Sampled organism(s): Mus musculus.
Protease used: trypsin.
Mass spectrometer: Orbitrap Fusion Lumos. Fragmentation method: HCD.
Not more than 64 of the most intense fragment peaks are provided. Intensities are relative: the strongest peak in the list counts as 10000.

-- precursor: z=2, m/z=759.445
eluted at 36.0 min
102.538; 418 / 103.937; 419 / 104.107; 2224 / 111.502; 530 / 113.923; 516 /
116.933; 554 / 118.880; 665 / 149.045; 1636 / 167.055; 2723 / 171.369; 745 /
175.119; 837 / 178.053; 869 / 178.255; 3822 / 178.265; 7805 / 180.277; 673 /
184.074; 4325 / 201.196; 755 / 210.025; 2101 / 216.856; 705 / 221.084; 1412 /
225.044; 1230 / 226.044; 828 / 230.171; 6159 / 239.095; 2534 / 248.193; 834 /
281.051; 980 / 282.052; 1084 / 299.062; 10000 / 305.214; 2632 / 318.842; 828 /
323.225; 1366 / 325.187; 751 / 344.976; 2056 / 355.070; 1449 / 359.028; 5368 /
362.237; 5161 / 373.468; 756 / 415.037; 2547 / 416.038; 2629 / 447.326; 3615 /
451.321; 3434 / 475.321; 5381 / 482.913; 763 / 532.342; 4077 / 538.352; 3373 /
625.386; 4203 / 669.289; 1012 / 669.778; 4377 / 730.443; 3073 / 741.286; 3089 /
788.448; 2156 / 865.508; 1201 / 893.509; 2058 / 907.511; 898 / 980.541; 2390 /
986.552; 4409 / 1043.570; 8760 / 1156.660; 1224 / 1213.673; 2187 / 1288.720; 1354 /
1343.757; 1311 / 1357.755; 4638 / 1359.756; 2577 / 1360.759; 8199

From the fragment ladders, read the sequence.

Given a precursor m/z of 759.445 and a charge of 2+, the neutral mass equals 1516.875 Da.

y ladder from the C-terminus, baseline water + proton = 19.018:
y1 451.321: +432.303 = K(+304.21)
y2 538.352: +87.031 = S
y3 625.386: +87.034 = S
y4 788.448: +163.062 = Y
y6 986.552: +198.104 = tentatively P + T, order unknown
y7 1043.570: +57.018 = G
y8 1156.660: +113.090 = L/I
MH+ - last y ion: 361.22 = G with the terminal +304.21

b ladder, starting at 1.007 for a proton, read from the N-terminus:
b1 362.237: +361.230 = G with the terminal +304.21
b2 475.321: +113.084 = L/I
b3 532.342: +57.021 = G
b5 730.443: +198.101 = tentatively P + T, order unknown
b6 893.509: +163.066 = Y
b7 980.541: +87.032 = S
Subtracting water and the last b ion from MH+: 519.33 = tentatively K(+304.21) + S, order unknown

Together the steps give [TMTpro]-GLG<198.101>YSSK[TMTpro], with each open stretch written as its mass. L is written for L/I.

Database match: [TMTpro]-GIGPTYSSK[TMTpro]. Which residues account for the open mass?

PT accounts for the 198.101 gap (calc. 198.100).
The whole peptide comes to 1516.875 Da, against 1516.875 measured.

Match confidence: almost certain, 99%
Interpreted peaks: 451.32 y_1, 538.35 y_2, 625.39 y_3, 788.45 y_4, 986.55 y_6, 1043.57 y_7, 1156.66 y_8, 362.24 b_1, 475.32 b_2, 532.34 b_3, 730.44 b_5, 893.51 b_6, 980.54 b_7, 447.33 a_2, 865.51 a_6, 305.21 intact tag